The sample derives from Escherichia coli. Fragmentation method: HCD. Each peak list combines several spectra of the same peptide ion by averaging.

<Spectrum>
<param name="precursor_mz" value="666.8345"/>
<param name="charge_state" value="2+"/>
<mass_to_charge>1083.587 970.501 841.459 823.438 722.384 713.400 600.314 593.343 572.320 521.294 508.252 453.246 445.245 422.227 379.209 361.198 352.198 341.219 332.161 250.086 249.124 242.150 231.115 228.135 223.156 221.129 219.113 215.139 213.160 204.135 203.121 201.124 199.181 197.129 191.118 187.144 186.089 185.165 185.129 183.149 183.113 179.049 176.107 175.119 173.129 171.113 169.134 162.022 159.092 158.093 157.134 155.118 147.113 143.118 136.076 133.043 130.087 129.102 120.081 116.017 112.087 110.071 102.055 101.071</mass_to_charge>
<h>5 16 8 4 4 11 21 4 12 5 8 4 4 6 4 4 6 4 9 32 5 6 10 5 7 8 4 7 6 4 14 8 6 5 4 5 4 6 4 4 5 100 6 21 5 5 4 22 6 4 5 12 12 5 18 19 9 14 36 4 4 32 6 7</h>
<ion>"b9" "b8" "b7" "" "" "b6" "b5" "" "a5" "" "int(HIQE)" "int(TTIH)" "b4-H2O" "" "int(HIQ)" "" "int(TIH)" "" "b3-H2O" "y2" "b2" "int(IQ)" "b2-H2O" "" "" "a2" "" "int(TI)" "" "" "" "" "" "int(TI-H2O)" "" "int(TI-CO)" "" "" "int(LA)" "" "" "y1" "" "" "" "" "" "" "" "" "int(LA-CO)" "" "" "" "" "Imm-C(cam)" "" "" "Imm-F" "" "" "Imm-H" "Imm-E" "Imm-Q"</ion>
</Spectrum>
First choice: FTTIHIQELAC[Carbamidomethyl], 99%
Bonds covered: 7 of 10; From protein: DNA-directed RNA polymerase subunit beta (rpoB, P0A8V2); Residues: 828-838; Protein's organism: Escherichia coli; Residues whose order the peaks leave open: F1-T2, T3-H5